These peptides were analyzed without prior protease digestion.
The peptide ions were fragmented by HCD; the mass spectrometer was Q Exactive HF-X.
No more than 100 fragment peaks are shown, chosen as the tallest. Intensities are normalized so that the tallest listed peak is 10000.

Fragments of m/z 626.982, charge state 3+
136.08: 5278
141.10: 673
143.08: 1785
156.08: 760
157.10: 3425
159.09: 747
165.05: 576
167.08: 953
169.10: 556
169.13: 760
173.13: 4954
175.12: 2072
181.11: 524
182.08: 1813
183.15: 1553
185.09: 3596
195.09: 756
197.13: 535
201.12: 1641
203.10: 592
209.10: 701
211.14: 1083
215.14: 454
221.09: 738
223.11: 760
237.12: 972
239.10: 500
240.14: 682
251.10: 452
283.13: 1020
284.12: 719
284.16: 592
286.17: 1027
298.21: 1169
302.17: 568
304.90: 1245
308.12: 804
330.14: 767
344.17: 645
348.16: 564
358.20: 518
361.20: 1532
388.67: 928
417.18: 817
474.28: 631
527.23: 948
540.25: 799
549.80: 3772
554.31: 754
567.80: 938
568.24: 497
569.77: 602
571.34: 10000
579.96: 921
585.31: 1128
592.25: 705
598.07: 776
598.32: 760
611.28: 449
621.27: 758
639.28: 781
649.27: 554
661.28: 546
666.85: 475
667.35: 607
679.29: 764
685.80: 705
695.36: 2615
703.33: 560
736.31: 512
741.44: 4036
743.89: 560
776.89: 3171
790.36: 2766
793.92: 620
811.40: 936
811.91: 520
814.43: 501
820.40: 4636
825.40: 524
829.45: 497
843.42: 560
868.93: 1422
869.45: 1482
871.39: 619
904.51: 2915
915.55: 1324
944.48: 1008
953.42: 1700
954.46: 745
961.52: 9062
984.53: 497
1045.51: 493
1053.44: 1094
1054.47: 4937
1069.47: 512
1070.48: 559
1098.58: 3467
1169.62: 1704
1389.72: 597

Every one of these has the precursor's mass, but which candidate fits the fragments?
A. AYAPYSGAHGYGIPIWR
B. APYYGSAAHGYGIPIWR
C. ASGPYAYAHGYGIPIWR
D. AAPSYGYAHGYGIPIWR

Answer: D
Matches (b and y ions) = 13 for A, 15 for B, 14 for C and 20 for D.

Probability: 99%
Peaks accounted for:
  175.12 y1
  361.20 y2
  474.28 y3
  571.34 y4
  286.17 y4²⁺
  741.44 y6
  904.51 y7
  961.52 y8
  1098.58 y9
  549.80 y9²⁺
  1169.62 y10
  666.85 y11²⁺
  1389.72 y12
  695.36 y12²⁺
  776.89 y13²⁺
  820.40 y14²⁺
  868.93 y15²⁺
  143.08 b2
  240.14 b3
  703.33 b14²⁺
  344.17 y2-NH3
  554.31 y4-NH3
  811.40 y14-H2O²⁺
  141.10 internal AP-CO
  157.10 internal PS-CO
  167.08 internal PS-H2O
  169.10 internal AP
  181.11 internal AH-CO
  183.15 internal IP-CO
  185.09 internal PS
  195.09 internal HG
  209.10 internal AH
  211.14 internal IP
  221.09 internal YG
  223.11 internal SY-CO
  251.10 internal SY
  308.12 internal SYG
  330.14 internal PSY-H2O
  348.16 internal PSY
  568.24 internal PSYGY
  639.28 internal PSYGYA
  136.08 immonium Y
  159.09 immonium W
  667.35 y11²⁺ 13C